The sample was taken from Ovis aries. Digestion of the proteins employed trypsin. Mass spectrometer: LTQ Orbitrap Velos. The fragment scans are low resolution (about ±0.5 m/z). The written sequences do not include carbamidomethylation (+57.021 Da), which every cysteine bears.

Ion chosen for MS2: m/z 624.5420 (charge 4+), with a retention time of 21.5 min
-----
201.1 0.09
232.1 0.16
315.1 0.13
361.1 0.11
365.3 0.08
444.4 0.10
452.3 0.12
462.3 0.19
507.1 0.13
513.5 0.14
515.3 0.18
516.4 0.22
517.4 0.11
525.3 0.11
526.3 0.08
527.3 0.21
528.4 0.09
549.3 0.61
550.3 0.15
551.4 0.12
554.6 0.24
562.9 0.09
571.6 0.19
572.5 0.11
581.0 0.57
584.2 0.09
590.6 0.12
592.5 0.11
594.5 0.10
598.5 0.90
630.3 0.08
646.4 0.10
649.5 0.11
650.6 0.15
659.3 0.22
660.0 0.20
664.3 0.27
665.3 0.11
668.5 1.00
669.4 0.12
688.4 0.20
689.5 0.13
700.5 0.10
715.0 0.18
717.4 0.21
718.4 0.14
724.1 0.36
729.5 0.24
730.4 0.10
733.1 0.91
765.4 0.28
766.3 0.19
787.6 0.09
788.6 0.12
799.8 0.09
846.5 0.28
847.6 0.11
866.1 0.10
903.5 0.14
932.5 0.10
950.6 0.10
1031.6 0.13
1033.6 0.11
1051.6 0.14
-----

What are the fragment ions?
  361.1 y3+
  462.3 y4+
  549.3 y5+
  664.3 y6+
  765.4 y7+
  950.6 y9+
  1051.6 y10+
  668.5 y13++
  733.1 y14++
  201.1 b2+
  444.4 b4+
  515.3 b5+
  717.4 b7+
  846.5 b8+
  903.5 b9+
  452.3 b9++
  1031.6 b10+
  581.0 b11++
  630.3 b12++
  866.1 b17++
  724.1 y14-H2O++
  550.3 y5+ isotope
  665.3 y6+ isotope
  847.6 b8+ isotope

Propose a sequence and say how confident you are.
VTKDASDEGQEVGKTGQTDSTEGR
Assignment confidence: 99%
Close rivals: nothing close

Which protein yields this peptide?
MIA SH3 domain ER export factor 3 (MIA3, A0AC11E2E7), residues 812 to 835.

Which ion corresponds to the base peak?
The peak at m/z 668.5 comes from y13++, that is, the last 13 residues (VGKTGQTDSTEGR), charge 2+.

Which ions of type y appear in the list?
y3, y4, y5, y6, y7, y9, y10, y13 and y14.

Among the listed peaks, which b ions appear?
b2, b4, b5, b7, b8, b9, b10, b11, b12 and b17.